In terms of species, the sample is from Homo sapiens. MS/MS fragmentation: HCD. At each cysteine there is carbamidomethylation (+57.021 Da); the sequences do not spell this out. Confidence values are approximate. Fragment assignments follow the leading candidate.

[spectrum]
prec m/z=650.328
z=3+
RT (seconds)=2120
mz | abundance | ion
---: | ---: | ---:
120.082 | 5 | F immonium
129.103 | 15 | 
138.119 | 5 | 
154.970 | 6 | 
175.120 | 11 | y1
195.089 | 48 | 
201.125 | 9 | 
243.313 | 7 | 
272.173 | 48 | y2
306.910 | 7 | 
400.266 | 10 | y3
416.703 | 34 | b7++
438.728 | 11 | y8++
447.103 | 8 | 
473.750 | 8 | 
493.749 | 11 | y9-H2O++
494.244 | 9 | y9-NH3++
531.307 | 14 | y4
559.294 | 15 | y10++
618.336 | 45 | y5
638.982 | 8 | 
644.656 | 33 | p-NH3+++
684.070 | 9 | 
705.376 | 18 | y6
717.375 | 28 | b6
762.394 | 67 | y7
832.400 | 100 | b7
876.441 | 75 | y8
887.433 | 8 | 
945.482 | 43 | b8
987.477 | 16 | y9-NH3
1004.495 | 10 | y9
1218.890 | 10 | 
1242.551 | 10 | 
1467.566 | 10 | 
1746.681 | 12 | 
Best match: ADRFQVDLQNGSSMKPR (prob. 0.99)
Chemical formula: C81H133N27O27S
Calculated monoisotopic mass: 1947.9585 Da
Cleavages seen: 11 of 16
Species: Homo sapiens
Observed mass: 1947.962 Da
Stretches of unproven order: A1-V6